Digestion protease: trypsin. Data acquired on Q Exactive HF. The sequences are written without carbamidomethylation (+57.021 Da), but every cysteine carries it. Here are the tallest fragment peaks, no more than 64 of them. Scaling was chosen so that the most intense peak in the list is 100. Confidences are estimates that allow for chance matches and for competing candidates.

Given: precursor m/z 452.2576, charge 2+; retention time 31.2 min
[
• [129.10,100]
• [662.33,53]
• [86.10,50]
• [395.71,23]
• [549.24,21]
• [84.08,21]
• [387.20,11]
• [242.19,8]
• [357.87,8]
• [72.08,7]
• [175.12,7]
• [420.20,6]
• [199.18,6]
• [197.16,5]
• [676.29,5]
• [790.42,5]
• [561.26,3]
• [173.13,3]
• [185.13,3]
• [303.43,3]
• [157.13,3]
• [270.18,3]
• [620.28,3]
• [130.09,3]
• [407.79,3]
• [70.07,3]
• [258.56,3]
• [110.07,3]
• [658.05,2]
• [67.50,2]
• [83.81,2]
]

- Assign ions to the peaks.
  175.12  y1
420.20  y3
549.24  y4
662.33  y5
790.42  y6
395.71  y6²⁺
242.19  b2
387.20  y6-NH3²⁺
84.08  immonium K-NH3
86.10  immonium L/I

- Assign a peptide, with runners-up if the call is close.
  #1 IKIENMR (confident, 99%)

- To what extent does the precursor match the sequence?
  The calculated value is m/z 452.2577, and the resulting error is -0.1 ppm.

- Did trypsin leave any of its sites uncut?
  The number of missed sites is 1: after K2.

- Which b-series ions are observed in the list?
  b2.